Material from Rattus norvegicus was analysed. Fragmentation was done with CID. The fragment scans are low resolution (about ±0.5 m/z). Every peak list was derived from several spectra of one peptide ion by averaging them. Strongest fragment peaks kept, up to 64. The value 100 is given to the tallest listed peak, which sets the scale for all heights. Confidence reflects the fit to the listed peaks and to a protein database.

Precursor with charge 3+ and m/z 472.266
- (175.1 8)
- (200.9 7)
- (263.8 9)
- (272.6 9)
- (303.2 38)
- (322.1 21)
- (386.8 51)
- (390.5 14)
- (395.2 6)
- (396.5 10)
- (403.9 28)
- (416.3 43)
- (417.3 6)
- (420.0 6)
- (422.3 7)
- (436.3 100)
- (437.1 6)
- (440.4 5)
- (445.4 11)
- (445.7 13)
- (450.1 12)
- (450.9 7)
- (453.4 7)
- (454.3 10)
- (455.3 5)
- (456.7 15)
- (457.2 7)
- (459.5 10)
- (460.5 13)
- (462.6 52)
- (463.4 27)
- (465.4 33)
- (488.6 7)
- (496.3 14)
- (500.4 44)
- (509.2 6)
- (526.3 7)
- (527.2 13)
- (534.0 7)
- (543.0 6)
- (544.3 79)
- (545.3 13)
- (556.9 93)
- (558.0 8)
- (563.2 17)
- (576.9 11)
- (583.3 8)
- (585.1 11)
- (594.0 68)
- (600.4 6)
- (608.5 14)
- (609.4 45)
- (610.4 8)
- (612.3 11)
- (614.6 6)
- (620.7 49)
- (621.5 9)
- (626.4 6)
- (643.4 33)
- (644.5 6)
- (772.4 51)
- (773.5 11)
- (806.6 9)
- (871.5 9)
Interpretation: VSC(cam)KLPSVQLQR [99%]
PTMs: carbamidomethylation on C3 | Theoretical neutral mass: 1413.7762 Da | Organism: Rattus norvegicus | Residues whose order the peaks leave open: V1-S7
Assignments: 175.1 y1; 303.2 y2; 386.8 b7^2; 416.3 y3; 417.3 y3 iso1; 436.3 b8^2; 457.2 b4-H2O; 500.4 b9^2; 544.3 y4; 545.3 y4 iso1; 556.9 b10^2; 620.7 b11^2; 626.4 y5-NH3; 643.4 y5; 644.5 y5 iso1; 772.4 b7; 773.5 b7 iso1; 871.5 b8